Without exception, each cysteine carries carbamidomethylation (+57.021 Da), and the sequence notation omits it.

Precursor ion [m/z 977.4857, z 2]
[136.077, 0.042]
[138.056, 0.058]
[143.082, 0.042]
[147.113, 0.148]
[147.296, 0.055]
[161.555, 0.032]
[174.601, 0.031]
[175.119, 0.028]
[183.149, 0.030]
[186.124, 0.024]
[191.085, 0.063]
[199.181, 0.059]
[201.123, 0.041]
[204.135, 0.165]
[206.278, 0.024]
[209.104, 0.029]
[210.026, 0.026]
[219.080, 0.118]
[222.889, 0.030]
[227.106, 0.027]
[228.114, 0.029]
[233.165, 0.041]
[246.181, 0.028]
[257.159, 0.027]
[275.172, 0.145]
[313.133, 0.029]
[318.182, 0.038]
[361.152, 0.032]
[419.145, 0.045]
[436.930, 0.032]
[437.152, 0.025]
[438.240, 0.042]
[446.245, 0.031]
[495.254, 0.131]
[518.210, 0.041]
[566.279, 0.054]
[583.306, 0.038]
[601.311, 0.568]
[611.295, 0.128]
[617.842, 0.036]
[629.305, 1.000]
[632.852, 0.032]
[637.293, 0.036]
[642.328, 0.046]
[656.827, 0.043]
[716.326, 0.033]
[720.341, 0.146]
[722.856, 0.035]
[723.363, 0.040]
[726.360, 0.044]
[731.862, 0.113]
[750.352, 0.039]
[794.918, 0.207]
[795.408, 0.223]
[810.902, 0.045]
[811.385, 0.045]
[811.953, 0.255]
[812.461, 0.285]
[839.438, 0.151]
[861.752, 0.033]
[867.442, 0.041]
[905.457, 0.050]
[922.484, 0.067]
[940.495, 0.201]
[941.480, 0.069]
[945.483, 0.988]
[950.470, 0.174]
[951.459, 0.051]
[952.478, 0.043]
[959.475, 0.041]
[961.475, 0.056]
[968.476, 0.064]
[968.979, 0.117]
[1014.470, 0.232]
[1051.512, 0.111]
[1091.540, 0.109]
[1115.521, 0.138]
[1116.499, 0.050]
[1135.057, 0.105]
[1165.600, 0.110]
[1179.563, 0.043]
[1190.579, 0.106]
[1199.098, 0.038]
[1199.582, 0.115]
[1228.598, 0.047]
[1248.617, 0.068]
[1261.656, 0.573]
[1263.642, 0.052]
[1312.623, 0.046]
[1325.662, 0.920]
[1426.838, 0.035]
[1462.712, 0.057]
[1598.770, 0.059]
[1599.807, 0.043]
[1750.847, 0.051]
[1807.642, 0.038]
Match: YGLSAHPITPQM(+15.99)FGYAGK (0.99)
Formula: C90H132N22O25S
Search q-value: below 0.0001
From protein: Sterol carrier protein 2 (Scp2, P32020)
Residues: 151-168
Protein's organism: Mus musculus
Measured neutral mass: 1952.957 Da
Residues whose order the peaks leave open: Y1-G2, S4-A5, P10-Q11
Peak identities: 136.08 Imm-Y | 147.11 y1 | 186.12 y2-18 | 201.12 internal-LS | 204.14 y2 | 209.10 internal-AH | 257.16 y3-18 | 275.17 y3 | 438.24 y4 | 495.25 y5 | 583.31 b11(2+) | 601.31 a6 | 611.30 b6-18 | 629.31 b6 | 642.33 y6 | 656.83 b12(2+) | 722.86 y13-18(2+) | 723.36 y13-18(2+) isotope | 726.36 b7 | 731.86 y13(2+) | 750.35 b14-17(2+) | 810.90 y15(2+) | 839.44 b8 | 867.44 y16(2+) | 922.48 b9-18 | 940.50 b9 | 945.48 precursor-64(2+) | 950.47 y9-64 | 968.48 precursor-18(2+) | 968.98 precursor-17(2+) | 1014.47 y9 | 1115.52 y10 | 1165.60 b11 | 1228.60 y11 | 1261.66 y12-64 | 1312.62 b12 | 1325.66 y12 | 1462.71 y13 | 1750.85 b16

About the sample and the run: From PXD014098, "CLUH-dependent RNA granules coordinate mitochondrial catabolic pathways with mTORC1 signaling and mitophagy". This sample is of Mus musculus origin. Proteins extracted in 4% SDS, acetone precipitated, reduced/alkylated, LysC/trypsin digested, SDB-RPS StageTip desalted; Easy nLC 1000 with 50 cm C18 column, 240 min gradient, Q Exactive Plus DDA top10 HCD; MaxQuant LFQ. The digesting enzyme was trypsin. Peptides were fragmented with HCD.